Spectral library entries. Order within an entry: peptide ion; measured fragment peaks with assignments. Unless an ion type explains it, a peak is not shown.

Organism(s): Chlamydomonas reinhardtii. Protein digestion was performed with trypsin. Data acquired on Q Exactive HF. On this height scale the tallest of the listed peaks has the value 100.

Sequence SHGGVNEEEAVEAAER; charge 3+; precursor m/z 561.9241
158.093 2 y1-NH3
175.119 15 y1
225.099 5 b2
229.119 3 internal-VE
241.081 2 internal-EE-H2O
259.092 4 internal-EE
286.150 2 y2-H2O
304.163 5 y2
341.150 2 b7^2+
375.197 9 y3
410.213 4 a5
429.208 4 y4-NH3
438.210 11 b5
446.235 43 y4
535.223 7 b6-NH3
552.256 24 b6
557.269 14 y5-H2O
575.277 100 y5
674.348 62 y6
681.294 49 b7
745.383 84 y7
810.336 41 b8
874.420 60 y8
939.379 48 b9
993.393 17 b10-NH3
1010.419 60 b10
Assignment confidence: high, 99%

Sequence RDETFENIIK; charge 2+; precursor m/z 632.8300
120.081 2 imm F
129.102 3 y1-H2O
130.086 1 y1-NH3
147.113 3 y1
260.197 3 y2
502.226 5 b4
649.292 11 b5
750.339 2 a6
763.443 3 y6
778.333 26 b6
864.378 4 a7
892.377 100 b7
977.469 74 a8
1005.459 50 b8
1090.552 20 y9-H2O
1118.540 8 b9
Assignment confidence: high, 99%

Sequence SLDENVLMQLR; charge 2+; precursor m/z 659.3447
173.128 10 a2
175.119 3 y1
201.123 2 b2
288.203 2 y2
316.150 4 b3
359.119 4 internal-DEN
416.258 7 y3
547.298 13 y4
759.455 13 y6
873.490 30 y7
1002.536 20 y8
1117.564 100 y9
Assignment confidence: high, 99%